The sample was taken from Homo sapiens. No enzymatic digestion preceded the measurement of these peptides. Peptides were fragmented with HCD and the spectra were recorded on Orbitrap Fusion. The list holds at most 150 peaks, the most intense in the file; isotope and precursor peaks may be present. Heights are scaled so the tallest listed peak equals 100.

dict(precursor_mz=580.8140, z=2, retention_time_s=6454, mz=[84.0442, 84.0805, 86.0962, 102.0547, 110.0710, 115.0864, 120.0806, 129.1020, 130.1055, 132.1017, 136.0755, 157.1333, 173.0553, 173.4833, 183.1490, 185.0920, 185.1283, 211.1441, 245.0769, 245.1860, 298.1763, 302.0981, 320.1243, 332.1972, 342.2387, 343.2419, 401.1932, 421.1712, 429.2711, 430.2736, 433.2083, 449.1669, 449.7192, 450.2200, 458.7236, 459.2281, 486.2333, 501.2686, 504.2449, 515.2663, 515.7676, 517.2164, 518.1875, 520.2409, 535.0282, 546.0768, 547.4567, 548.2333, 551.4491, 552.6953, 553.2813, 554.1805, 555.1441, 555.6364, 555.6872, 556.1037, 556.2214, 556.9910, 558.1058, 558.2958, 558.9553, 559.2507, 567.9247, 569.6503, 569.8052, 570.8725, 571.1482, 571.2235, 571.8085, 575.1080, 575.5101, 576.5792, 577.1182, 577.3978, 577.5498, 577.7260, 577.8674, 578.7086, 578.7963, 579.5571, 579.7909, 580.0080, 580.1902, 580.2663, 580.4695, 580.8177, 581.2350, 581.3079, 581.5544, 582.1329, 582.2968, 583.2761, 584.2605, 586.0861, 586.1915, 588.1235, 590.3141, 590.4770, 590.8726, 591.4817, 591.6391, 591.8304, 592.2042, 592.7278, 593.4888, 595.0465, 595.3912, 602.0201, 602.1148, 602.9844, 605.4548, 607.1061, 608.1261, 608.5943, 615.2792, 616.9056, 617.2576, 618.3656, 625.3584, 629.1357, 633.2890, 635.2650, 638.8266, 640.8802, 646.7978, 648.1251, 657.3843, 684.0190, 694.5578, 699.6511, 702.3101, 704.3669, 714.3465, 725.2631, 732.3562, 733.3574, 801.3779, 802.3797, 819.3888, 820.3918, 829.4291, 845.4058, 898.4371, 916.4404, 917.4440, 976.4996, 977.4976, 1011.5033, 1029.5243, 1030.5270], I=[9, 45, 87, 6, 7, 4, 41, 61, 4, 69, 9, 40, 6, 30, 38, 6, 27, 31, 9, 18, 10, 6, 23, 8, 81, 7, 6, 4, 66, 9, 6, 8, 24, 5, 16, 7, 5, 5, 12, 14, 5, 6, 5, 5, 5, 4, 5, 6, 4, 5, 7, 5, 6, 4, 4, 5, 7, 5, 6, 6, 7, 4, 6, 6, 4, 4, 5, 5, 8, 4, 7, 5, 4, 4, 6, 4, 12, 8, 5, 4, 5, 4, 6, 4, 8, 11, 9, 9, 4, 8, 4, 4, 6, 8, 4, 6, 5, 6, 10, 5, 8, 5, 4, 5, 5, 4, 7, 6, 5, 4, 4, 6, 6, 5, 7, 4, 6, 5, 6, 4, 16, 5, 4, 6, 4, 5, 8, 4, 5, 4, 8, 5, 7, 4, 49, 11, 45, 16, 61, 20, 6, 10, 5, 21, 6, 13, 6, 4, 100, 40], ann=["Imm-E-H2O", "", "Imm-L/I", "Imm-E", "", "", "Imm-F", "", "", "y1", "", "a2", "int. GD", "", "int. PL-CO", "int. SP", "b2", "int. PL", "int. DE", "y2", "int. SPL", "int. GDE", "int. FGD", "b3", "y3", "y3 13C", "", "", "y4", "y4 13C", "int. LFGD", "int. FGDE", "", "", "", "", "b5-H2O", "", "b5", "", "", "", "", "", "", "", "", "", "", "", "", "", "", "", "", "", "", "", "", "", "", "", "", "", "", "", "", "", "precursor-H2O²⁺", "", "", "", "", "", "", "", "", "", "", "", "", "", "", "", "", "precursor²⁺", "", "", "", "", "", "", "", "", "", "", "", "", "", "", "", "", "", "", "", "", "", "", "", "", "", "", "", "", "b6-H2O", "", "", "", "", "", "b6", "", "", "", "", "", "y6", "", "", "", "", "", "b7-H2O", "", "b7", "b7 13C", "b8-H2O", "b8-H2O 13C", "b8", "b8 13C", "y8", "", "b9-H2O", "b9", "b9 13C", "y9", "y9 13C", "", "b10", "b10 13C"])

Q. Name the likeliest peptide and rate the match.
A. ALFGDEVSPLL (99%)

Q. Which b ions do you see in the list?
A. b2, b3, b5, b6, b7, b8, b9 and b10.

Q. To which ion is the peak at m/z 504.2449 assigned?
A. The annotation at m/z 504.2449 is b5, which stands for the first 5 residues (ALFGD), charge 1+.

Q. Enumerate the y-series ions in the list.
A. y1, y2, y3, y4, y6, y8 and y9.